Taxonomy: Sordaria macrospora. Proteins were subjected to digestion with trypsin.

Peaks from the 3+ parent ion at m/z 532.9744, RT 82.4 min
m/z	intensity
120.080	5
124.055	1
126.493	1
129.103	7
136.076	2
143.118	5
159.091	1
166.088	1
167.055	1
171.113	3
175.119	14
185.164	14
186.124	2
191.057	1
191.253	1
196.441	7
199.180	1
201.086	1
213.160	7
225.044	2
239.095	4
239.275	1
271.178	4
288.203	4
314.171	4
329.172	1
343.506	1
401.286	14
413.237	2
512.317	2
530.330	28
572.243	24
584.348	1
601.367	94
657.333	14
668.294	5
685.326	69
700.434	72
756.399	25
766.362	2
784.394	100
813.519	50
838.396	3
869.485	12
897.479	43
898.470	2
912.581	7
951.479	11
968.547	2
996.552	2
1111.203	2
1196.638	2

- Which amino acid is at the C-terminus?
  Arginine, written R.

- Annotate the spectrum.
  y1 = 175.119 | y2 = 288.203 | y3 = 401.286 | y4 = 530.330 | y5 = 601.367 | y6 = 700.434 | y7 = 813.519 | y8 = 912.581 | b5 = 572.243 | b6 = 685.326 | b7 = 784.394 | b8 = 897.479 | b9 = 996.552 | b11 = 1196.638 | y2-NH3 = 271.178 | y4-H2O = 512.317 | b6-NH3 = 668.294 | a6 = 657.333 | a7 = 756.399 | a8 = 869.485 | a9 = 968.547 | internal-GL-CO = 143.118 | internal-GL = 171.113 | internal-LV-CO = 185.164 | internal-AE = 201.086 | internal-LV = 213.160 | internal-AEI = 314.171 | internal-LVAE = 413.237

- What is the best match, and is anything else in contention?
  DRENGLVLVAEILR (secure, 99%)

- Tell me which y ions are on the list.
  y1, y2, y3, y4, y5, y6, y7 and y8.

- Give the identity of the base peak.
  m/z 784.394 = b7; the first 7 residues (DRENGLV), charge 1+.

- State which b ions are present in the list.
  b5, b6, b7, b8, b9 and b11.